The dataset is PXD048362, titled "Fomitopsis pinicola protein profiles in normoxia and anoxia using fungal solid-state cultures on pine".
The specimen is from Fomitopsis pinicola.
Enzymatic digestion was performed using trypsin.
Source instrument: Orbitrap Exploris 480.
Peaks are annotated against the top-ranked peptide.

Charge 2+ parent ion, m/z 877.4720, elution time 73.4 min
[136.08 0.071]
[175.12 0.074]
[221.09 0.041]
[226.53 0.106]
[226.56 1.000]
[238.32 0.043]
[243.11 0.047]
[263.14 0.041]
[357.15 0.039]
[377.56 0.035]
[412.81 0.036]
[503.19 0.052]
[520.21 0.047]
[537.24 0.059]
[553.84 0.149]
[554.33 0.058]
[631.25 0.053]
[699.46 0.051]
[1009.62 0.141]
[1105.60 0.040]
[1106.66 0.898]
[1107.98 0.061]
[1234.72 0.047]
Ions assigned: y1 at 175.12; y6 at 699.46; y9 at 1009.62; y10 at 1106.66; y10²⁺ at 553.84; y11 at 1234.72; b2 at 221.09; b5 at 520.21; b5-NH3 at 503.19; b6-NH3 at 631.25; internal-NQ at 243.11; internal-NNQ at 357.15; imm. Y at 136.08
Matches: {"YGANNQPPNVLNLALR": "very likely"}
Modified residues: none
Formula: C77H124N24O23
Monoisotopic mass: 1752.9271 Da
Error: +1.3 ppm
Explained intensity: 54%
Source protein: Uncharacterized protein (FOMPIDRAFT_97285, S8ECV4)